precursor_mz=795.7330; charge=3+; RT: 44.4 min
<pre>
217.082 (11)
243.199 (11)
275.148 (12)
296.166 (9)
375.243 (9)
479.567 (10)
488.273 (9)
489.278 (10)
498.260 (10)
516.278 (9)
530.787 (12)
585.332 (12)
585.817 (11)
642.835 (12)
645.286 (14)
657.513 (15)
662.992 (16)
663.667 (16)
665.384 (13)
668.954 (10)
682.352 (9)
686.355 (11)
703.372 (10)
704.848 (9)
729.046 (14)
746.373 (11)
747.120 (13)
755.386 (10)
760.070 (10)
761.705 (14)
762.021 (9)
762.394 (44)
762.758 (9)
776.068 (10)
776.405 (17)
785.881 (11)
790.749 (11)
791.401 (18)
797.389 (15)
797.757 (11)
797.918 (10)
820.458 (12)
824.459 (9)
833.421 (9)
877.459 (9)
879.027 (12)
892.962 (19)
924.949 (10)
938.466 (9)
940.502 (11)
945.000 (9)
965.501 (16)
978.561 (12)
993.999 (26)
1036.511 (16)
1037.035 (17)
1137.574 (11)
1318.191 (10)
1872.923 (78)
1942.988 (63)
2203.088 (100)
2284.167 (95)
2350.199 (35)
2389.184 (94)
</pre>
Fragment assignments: y3 +SIR = 375.243, y9²⁺ = 489.278, y10 +C[Carbamidomethyl] = 1137.574, y15²⁺ = 892.962, y17 +GT = 1942.988, y18²⁺ +E = 1036.511, y19³⁺ +I = 729.046, y13-NH3²⁺ = 746.373, b3-H2O = 296.166
Putative peptide: EAIEGTYIDQKC[Carbamidomethyl]PFTGTVSIR 0.90
Formula: C104H165N27O35S
Calculated monoisotopic mass: 2384.1682 Da
Protein: Small ribosomal subunit protein uS17y (RPS11B, O65569)
Protein positions: 48-68
Precursor neutral mass: 2384.177 Da

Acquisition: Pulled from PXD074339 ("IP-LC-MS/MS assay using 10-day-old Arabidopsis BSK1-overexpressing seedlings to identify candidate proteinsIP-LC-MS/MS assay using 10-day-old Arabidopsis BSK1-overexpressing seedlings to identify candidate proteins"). Taxonomy: Arabidopsis thaliana. Experimental condition: material: seedlings; time: 10 days; extract: anti-GFP immunoprecipitation. Proteolysis was carried out with trypsin. Setup: timsTOF Pro, CID.